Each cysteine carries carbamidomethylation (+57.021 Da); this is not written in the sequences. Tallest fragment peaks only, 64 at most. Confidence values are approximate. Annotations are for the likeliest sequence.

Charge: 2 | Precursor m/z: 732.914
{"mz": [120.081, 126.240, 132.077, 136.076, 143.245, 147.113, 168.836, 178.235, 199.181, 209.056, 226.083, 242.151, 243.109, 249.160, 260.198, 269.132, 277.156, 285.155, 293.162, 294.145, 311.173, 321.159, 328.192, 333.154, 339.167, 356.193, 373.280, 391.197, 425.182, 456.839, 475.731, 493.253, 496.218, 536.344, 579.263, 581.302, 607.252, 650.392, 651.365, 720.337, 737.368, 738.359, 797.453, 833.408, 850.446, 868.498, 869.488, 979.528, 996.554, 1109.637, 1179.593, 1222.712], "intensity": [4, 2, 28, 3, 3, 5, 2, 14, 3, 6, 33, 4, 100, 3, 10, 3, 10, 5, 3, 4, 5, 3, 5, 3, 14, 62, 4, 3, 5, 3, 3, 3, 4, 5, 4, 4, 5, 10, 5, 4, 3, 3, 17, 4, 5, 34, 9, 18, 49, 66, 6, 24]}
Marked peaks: {"F immonium": 120.081, "Y immonium": 136.076, "y1": 147.113, "b2-NH3": 226.083, "int(QL)": 242.151, "b2": 243.109, "int(YL-CO)": 249.160, "y2": 260.198, "int(YL)": 277.156, "a3": 328.192, "int(AFN)": 333.154, "b3-NH3": 339.167, "b3": 356.193, "y3": 373.280, "int(NYL)": 391.197, "int(FNY)": 425.182, "int(AFNY)": 496.218, "y4": 536.344, "y5": 650.392, "y6": 797.453, "y7": 868.498, "y8-NH3": 979.528, "y8": 996.554, "y9": 1109.637, "y10": 1222.712}
Peptide matches:
1. NQLLQAFNYLLK, very strong, 99%
Modifications: none | Elemental formula: C69H109N17O18 | Calculated monoisotopic mass: 1463.8136 Da | Explained intensity: 78% | Order not fixed by the main ion series: N1-Q2

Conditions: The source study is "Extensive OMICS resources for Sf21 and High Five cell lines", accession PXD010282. Species listed for the study: Spodoptera frugiperda and Trichoplusia ni. Experimental condition: strain: High Five; material: cells; extract: tryptic peptides, high pH reversed-phase prefractionated; method: MaxQuant Andromeda peak list, HCD FTMS. The peptides come from proteins digested with trypsin. Charge deconvolution was applied to those fragments whose charge was readable.